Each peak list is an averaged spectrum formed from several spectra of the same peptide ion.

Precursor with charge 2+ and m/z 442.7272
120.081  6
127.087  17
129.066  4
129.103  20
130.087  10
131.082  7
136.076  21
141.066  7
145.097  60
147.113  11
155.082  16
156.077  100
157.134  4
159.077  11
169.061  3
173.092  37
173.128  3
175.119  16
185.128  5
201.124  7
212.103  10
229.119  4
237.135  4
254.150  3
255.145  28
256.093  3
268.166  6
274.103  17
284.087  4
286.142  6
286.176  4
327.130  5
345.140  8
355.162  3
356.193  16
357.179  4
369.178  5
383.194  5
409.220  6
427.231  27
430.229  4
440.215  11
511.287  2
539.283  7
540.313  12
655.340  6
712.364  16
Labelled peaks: {"y1 +H": 156.08, "y2 +V": 255.15, "y3 +T": 356.19, "y4 +A": 427.23, "y5 +I": 540.31, "y6 +D": 655.34, "y7 +G": 712.36, "b2 +AT": 173.09, "b4 +GD": 345.14, "y2-H2O": 237.14, "y4-H2O": 409.22, "b2-H2O": 155.08, "b3-H2O": 212.10, "b4-H2O": 327.13, "b5-H2O": 440.22, "a2": 145.10, "internal TG-CO": 131.08, "internal TG-H2O": 141.07, "internal IA-CO": 157.13, "internal TG": 159.08, "internal TV-CO": 173.13, "internal IA": 185.13, "internal TV": 201.12, "internal DI": 229.12, "internal TGD-H2O": 256.09, "internal IAT-H2O": 268.17, "internal TGD": 274.10, "internal GDI": 286.14, "internal IAT": 286.18, "internal GDIA": 357.18}
Best candidate: ATGDIATVH
Reliability: near certain
Elemental formula: C37H61N11O14; Bond coverage: 7 of 8; Organism: Escherichia coli; Order taken from the database: A1-T2

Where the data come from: Origin (species): Escherichia coli. Fragmentation technique: HCD.